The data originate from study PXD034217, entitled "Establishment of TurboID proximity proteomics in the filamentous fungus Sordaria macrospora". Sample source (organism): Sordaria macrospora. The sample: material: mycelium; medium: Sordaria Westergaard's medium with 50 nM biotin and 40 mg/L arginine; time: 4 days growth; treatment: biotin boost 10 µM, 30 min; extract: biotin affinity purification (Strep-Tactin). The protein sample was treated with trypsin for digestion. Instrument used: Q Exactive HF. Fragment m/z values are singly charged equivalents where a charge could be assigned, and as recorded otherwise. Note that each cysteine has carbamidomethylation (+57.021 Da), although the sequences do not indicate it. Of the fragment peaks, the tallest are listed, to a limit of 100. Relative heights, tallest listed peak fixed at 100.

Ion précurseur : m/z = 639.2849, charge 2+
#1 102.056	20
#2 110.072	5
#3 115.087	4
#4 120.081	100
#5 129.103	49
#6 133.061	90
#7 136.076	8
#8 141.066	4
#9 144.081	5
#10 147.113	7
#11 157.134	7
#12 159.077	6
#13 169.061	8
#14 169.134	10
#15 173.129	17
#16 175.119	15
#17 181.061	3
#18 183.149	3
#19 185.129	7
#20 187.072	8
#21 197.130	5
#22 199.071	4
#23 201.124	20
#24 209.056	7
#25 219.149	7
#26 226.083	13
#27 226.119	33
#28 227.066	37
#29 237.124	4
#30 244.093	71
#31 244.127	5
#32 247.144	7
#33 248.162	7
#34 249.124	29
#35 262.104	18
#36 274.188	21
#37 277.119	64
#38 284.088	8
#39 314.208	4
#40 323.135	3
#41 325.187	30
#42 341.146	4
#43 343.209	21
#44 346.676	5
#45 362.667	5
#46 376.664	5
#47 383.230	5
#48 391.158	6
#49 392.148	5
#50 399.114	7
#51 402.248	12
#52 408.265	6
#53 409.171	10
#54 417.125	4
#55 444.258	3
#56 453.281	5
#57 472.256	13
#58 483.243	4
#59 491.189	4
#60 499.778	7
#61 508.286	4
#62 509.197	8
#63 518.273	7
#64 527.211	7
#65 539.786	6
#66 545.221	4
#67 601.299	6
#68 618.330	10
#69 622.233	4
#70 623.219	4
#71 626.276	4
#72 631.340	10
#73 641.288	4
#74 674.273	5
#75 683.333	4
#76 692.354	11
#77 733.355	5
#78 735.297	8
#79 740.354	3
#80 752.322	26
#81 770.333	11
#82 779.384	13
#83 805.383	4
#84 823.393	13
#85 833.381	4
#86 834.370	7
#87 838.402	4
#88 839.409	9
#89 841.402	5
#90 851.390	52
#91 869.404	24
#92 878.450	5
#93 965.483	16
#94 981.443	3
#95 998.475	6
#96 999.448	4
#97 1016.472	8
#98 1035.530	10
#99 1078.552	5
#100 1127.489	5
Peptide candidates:
1. EGDDKPQVFEN, probability 0.99
PTMs: none
Molecular formula: C54H80N14O22
Share of listed intensity explained: 57%
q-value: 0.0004
Protein match: Uncharacterized protein (SMACR_01282, A0A8S8ZXI4)
Measured neutral mass: 1276.555 Da
Termini: one end was not made by the enzyme
Order not fixed by the main ion series: E1-G2, P6-Q7
Annotation:
120.081  imm F
133.061  y1
244.093  y2-H2O
277.119  internal FE
851.390  b8-H2O
226.119  internal PQ
325.187  internal PQV
249.124  internal FE-CO
752.322  b7-H2O
869.404  b8
102.056  a1
262.104  y2
472.256  internal PQVF
770.333  b7
409.171  y3
284.088  b3-H2O
169.061  b2-H2O
187.072  b2
1016.472  b9
247.144  internal VF
219.149  internal VF-CO
527.211  b5-H2O
399.114  b4-H2O
159.077  a2
391.158  y3-H2O
601.299  internal PQVFE
376.664  b7-H2O++
733.355  y6
244.127  internal DK
841.402  a8
392.148  y3-NH3
453.281  internal KPQV
545.221  b5
999.448  b9-NH3
417.125  b4